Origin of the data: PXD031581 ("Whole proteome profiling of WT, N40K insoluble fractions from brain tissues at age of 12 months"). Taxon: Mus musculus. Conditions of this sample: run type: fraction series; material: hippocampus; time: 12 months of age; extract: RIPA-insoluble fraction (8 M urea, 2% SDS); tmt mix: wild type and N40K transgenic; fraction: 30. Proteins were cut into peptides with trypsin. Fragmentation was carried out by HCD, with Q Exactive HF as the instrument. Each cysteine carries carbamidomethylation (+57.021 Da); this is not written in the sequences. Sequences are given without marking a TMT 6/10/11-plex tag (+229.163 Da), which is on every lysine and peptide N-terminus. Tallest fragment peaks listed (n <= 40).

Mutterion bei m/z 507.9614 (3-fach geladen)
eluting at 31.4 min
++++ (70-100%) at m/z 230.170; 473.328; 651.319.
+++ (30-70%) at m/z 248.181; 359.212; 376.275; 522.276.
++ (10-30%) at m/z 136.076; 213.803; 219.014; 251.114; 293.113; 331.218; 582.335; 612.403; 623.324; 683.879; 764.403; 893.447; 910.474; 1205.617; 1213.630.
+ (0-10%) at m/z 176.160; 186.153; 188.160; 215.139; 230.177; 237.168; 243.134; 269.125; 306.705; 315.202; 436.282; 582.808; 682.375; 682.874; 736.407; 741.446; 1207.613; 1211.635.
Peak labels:
y1 +K 376.275
y2 +P 473.328
y2++ 237.168
y5++ +LER 436.282
y7++ +YE 582.335
b1 +E 359.212
b2 +Y 522.276
b3 +E 651.319
b4 +L 764.403
b5 +E 893.447
y3-NH3 612.403
y3-NH3++ 306.705
y4-NH3 741.446
a1 331.218
a3 623.324
a4 736.407
int(EL-CO) 215.139
int(EL) 243.134
int(YE) 293.113
immonium Y 136.076
whole tag 230.170
Likeliest peptide: EYELERPK
Reliability: confident
Formula: C63[13C]8H114N14[15N]2O20 | Calculated monoisotopic mass: 1520.8604 Da | Intensity explained: 73% | Protein: Bridge-like lipid transfer protein family member 1 (Bltp1, A2AAE1)